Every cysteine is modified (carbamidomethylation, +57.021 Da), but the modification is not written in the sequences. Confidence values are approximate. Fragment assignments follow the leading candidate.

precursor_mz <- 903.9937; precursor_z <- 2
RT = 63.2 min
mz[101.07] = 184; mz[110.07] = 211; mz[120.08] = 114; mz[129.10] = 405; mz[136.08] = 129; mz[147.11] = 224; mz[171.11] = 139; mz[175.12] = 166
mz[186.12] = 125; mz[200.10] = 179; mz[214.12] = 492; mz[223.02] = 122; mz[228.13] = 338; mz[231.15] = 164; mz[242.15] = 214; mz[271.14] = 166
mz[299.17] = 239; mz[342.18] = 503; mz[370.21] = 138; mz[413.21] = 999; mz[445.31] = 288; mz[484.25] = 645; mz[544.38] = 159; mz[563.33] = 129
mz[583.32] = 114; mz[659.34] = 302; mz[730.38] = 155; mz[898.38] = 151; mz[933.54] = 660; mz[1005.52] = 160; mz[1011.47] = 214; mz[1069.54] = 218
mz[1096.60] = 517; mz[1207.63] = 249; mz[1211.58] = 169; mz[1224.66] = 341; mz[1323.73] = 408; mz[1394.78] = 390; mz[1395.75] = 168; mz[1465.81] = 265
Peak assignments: 147.11: y1, 445.31: y4, 544.38: y5, 933.54: y8, 1096.60: y9, 1224.66: y10, 1323.73: y11, 1394.78: y12, 1465.81: y13, 214.12: b2, 342.18: b3, 413.21: b4, 484.25: b5, 583.32: b6, 129.10: y1-H2O, 1207.63: y10-NH3, 186.12: a2, 171.11: int. AV, 200.10: int. QA, 228.13: int. VQ, 242.15: int. AAV, 271.14: int. QAA, 299.17: int. VQA, 370.21: int. VQAA, 659.34: int. PYEVGI, 101.07: imm. Q, 136.08: imm. Y
Plausible peptides:
1. [Carbamyl]-AVQAAVQYPYEVGIKK (confident)
Chemical formula: C83H131N21O24 | Monoisotopic mass: 1805.9676 Da | Share of listed intensity explained: 80% | Source protein: Peroxisomal bifunctional enzyme (EHHADH, Q08426) | Residues: 236-251 | Observed mass: 1805.973 Da

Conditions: The sample is from Homo sapiens. The sample: material: liver tissue; method: LC-MS/MS, Q Exactive HF. Proteins were proteolysed with trypsin. Dissociation method: HCD.